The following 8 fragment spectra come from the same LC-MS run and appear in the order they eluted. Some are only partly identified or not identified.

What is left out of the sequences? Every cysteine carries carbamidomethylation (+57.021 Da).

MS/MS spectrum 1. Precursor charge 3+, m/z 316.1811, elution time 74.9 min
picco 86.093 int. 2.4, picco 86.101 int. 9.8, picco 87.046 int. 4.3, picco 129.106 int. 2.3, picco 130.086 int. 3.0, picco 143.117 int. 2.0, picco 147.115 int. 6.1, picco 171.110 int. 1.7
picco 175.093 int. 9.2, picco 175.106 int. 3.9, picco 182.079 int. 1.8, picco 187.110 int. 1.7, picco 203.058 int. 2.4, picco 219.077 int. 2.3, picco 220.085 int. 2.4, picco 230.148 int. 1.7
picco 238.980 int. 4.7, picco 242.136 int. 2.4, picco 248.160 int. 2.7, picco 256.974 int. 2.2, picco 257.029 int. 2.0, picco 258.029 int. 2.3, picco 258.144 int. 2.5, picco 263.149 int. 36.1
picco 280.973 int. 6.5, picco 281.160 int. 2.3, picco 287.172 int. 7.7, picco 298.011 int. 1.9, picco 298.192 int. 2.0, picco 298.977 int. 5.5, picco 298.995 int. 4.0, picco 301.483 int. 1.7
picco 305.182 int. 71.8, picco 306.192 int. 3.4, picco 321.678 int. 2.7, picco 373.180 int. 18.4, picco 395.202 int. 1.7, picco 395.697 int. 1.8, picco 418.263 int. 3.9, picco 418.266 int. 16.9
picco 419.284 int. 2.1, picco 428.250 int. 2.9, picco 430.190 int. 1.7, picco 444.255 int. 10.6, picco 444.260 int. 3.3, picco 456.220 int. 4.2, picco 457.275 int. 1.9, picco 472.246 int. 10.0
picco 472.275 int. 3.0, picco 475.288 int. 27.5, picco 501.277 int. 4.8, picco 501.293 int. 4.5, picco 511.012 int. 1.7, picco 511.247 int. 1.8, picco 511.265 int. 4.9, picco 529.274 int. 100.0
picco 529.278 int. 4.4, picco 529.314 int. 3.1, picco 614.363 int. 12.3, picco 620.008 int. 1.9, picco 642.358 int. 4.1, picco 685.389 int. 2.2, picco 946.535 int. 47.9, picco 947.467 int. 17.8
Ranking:
1. TRDVGIGTK | 0.95
Modified residues: none
Precursor mass error: -3.0 ppm
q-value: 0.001
Peak assignments: 130.086 -> y1-NH3, 147.115 -> y1, 230.148 -> y2-H2O, 248.160 -> y2, 287.172 -> y3-H2O, 305.182 -> y3, 321.678 -> b6++, 373.180 -> b3, 418.266 -> y4, 444.255 -> a4, 457.275 -> y5-H2O, 472.246 -> b4, 475.288 -> y5, 501.277 -> a5, 511.265 -> b5-H2O, 529.274 -> b5, 614.363 -> a6, 642.358 -> b6, 946.535 -> prec

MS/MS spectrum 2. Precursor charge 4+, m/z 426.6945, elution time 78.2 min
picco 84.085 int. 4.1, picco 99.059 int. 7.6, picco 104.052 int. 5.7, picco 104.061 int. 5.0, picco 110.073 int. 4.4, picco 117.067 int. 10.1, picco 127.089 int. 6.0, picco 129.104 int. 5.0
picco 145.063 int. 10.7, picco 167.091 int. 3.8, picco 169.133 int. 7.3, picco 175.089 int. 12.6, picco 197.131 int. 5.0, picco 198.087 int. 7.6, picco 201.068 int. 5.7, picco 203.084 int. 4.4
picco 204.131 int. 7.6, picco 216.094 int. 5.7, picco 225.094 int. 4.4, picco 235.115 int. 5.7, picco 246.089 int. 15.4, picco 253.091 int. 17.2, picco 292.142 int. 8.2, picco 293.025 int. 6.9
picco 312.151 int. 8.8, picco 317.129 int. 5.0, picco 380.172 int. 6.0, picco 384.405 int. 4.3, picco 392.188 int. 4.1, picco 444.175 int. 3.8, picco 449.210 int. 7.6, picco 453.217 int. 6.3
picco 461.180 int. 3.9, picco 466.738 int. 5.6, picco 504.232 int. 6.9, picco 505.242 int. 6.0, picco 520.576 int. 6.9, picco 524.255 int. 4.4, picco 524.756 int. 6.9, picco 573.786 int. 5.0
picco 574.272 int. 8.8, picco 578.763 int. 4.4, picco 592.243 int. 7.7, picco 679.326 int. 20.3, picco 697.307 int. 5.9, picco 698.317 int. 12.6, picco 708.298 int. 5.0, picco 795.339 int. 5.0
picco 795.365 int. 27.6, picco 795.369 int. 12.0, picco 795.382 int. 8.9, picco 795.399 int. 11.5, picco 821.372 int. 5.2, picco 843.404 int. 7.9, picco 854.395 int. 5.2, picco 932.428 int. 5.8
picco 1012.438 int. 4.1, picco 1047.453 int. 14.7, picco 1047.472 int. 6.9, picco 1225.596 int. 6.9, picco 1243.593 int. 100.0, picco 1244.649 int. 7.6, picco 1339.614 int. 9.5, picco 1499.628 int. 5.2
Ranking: no reliable match

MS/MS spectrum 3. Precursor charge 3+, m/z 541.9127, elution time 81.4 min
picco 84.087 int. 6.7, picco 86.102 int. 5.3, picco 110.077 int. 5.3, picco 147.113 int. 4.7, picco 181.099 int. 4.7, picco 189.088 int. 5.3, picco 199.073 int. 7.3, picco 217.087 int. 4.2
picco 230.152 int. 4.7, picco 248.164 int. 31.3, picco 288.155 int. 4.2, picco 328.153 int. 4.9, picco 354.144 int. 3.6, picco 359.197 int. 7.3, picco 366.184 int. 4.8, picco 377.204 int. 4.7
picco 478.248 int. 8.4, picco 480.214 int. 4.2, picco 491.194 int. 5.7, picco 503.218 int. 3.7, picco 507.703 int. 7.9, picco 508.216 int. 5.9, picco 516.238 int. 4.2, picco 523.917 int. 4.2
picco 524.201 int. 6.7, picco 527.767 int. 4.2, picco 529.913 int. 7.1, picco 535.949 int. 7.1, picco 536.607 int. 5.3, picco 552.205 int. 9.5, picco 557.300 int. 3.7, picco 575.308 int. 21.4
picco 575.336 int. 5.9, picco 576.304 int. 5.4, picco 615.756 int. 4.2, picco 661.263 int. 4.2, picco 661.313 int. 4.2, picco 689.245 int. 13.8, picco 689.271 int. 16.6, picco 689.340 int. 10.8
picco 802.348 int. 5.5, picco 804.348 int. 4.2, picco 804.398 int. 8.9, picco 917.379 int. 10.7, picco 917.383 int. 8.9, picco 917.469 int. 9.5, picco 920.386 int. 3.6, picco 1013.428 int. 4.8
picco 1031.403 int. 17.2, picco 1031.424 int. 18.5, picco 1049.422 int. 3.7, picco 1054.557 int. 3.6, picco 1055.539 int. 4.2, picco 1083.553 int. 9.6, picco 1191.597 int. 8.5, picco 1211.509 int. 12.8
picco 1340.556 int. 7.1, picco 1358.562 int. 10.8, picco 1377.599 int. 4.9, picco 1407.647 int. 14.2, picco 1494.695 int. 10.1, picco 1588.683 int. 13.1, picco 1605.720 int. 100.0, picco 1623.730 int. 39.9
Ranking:
1. ESSEHHLDNPTETK | 0.99
Modified residues: none
Precursor mass error: -0.6 ppm
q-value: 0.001
Peak assignments: 147.113 -> y1, 189.088 -> a2, 199.073 -> b2-H2O, 217.087 -> b2, 230.152 -> y2-H2O, 248.164 -> y2, 288.155 -> y5++, 328.153 -> int PTE, 354.144 -> b6++, 359.197 -> y3-H2O, 377.204 -> y3, 478.248 -> y4, 527.767 -> y9++, 552.205 -> b5-H2O, 557.300 -> y5-H2O, 575.308 -> y5, 615.756 -> b11-NH3++, 689.271 -> b6-H2O, 689.340 -> y6, 802.348 -> b7-H2O, 917.379 -> b8-H2O, 917.469 -> y8, 1031.424 -> b9-H2O, 1049.422 -> b9, 1191.597 -> y10, 1358.562 -> b12-H2O, 1407.647 -> y12, 1494.695 -> y13, 1623.730 -> prec

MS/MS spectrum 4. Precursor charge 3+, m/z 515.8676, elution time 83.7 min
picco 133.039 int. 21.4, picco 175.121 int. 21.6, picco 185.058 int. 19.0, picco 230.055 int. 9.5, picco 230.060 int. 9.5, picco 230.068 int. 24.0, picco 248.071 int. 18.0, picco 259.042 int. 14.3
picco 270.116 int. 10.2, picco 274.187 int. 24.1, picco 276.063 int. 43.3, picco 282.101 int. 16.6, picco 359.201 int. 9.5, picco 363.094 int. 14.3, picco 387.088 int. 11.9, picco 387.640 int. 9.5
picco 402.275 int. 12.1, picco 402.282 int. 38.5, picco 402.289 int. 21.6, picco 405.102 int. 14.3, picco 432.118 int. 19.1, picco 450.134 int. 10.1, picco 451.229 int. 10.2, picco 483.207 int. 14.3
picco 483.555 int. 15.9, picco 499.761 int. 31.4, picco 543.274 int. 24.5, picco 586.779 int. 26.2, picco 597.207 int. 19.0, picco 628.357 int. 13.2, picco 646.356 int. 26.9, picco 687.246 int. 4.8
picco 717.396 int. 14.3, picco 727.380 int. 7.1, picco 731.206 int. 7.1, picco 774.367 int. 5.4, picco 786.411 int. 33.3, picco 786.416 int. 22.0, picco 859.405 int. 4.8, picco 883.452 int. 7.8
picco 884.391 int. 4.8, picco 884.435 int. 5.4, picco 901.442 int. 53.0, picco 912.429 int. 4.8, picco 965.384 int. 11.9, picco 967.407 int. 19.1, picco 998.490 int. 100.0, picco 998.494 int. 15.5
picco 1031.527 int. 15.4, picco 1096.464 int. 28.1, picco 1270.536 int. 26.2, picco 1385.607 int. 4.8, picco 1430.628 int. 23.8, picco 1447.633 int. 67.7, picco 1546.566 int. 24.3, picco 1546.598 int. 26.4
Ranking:
1. CDSSPDS[Phospho]AEDVRK | 0.98
Modified residues: phosphorylation on S7
Precursor mass error: -0.3 ppm
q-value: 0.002
Peak assignments: 248.071 -> a2, 276.063 -> b2, 359.201 -> y6++, 363.094 -> b3, 402.282 -> y3, 432.118 -> b4-H2O, 450.134 -> b4, 451.229 -> y8-H3PO4++, 483.207 -> prec-H3PO4+++, 543.274 -> y10-H3PO4++, 586.779 -> y11-H3PO4++, 646.356 -> y5, 717.396 -> y6, 786.411 -> y7-H3PO4, 884.391 -> y7, 901.442 -> y8-H3PO4, 998.490 -> y9-H3PO4, 1096.464 -> y9, 1270.536 -> y11

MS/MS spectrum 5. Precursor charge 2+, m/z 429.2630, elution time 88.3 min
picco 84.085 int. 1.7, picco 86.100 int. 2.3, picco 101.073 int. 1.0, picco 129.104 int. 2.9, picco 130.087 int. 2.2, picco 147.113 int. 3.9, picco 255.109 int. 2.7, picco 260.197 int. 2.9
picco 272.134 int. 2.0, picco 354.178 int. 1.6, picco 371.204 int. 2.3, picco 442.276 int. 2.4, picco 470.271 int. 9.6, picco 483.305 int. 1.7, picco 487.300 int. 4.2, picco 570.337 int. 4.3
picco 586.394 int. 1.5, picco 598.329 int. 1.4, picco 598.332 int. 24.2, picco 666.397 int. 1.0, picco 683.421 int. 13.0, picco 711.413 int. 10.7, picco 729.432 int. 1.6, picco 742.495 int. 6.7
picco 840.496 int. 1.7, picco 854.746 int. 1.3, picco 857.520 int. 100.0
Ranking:
1. DRVVQIK | 0.95
Modified residues: none
Precursor mass error: -1.9 ppm
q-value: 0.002
Peak assignments: 129.104 -> y1-H2O, 130.087 -> y1-NH3, 147.113 -> y1, 255.109 -> b2-NH3, 260.197 -> y2, 272.134 -> b2, 354.178 -> b3-NH3, 371.204 -> b3, 442.276 -> a4, 470.271 -> b4, 483.305 -> int RVVQ, 570.337 -> a5, 586.394 -> y5, 598.332 -> b5, 683.421 -> a6, 711.413 -> b6, 742.495 -> y6, 857.520 -> prec

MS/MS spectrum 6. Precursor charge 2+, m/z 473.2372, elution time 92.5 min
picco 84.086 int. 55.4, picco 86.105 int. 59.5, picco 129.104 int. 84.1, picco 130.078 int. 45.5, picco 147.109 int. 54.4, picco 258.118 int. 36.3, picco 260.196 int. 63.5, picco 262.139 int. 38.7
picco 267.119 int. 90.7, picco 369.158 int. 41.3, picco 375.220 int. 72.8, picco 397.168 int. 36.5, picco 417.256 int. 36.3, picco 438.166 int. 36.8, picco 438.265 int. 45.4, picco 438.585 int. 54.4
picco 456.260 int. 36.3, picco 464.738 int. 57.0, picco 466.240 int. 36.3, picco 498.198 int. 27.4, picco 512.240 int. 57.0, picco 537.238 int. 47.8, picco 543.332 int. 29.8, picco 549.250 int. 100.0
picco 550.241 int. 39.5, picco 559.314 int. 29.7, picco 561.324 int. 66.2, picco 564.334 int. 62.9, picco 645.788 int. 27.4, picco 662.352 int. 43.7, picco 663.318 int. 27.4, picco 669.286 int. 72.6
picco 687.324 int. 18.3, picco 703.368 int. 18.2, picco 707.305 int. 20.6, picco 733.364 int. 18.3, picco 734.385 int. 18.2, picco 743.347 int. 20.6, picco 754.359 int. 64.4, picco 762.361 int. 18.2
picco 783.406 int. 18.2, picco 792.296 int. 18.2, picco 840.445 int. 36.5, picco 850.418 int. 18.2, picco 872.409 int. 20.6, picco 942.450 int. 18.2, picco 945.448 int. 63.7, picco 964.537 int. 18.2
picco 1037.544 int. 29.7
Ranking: none found

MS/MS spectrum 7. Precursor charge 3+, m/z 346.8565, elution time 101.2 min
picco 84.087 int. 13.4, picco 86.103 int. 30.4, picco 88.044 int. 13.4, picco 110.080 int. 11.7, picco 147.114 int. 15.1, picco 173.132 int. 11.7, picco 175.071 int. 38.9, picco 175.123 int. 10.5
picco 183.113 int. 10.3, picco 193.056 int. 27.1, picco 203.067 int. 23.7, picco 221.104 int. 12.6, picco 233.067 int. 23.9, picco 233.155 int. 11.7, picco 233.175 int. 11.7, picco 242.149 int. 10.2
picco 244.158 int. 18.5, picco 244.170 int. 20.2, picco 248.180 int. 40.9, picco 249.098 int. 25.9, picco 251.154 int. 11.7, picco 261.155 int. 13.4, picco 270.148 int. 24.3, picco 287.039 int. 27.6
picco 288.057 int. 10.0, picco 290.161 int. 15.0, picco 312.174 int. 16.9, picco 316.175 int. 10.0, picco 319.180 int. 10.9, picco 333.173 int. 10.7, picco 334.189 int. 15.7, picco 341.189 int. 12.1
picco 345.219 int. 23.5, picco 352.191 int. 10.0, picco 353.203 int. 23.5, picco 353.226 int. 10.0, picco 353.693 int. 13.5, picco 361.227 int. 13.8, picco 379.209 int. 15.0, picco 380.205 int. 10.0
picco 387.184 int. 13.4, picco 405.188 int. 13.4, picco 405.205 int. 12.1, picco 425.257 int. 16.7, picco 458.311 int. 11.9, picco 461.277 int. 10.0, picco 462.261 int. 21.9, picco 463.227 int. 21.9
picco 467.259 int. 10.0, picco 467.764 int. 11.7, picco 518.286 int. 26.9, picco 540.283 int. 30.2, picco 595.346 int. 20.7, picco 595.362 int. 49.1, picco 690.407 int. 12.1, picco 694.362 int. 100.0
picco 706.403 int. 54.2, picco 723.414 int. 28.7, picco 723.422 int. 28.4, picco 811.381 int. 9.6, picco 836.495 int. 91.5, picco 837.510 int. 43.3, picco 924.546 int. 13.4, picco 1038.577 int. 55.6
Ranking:
1. DSIQHITPK | 0.80
Peak assignments: 147.114 -> y1, 175.071 -> a2, 203.067 -> b2, 244.170 -> y2, 341.189 -> prec-NH3+++, 345.219 -> y3, 353.203 -> y6-H2O++, 353.693 -> y6-NH3++, 379.209 -> int IQH, 462.261 -> y8++, 595.362 -> y5, 694.362 -> b6, 706.403 -> y6-NH3, 723.414 -> y6, 836.495 -> y7

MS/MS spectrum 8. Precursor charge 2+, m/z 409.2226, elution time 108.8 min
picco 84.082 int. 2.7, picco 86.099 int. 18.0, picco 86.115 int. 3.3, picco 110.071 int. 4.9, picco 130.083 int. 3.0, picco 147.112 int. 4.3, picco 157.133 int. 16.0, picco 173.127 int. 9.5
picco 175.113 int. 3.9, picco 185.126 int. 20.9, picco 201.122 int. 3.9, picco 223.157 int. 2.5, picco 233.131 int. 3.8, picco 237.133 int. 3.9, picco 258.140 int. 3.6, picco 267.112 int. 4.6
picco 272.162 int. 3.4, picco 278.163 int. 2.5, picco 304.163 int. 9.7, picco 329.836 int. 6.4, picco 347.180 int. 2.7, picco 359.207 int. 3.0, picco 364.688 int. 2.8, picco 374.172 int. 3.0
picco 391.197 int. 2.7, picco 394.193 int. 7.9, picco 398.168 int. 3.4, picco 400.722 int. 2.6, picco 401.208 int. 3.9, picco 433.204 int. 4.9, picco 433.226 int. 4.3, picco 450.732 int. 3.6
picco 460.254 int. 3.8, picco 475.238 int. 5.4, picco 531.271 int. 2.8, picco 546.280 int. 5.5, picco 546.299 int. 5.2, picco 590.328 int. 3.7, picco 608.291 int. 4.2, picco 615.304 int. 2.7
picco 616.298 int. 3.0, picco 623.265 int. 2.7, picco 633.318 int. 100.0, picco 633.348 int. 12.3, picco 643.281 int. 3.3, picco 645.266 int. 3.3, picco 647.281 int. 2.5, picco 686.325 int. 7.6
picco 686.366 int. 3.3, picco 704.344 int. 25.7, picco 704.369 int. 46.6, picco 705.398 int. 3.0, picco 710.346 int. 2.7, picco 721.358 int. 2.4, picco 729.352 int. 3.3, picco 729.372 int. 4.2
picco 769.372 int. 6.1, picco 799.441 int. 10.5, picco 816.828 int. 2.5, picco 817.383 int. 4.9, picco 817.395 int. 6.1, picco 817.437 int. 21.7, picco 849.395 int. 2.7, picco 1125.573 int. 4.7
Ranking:
1. IASLEER | 0.80
Peak assignments: 86.099 -> imm(L/I), 157.133 -> a2, 173.127 -> int SL-CO, 185.126 -> b2, 201.122 -> int SL, 272.162 -> b3, 304.163 -> y2, 433.204 -> y3, 546.280 -> y4, 615.304 -> y5-H2O, 616.298 -> y5-NH3, 633.318 -> y5, 704.369 -> y6, 817.437 -> prec

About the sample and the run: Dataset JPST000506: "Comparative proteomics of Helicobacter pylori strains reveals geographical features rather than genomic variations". Sample details: organism: Helicobacter pylori. enzyme=trypsin.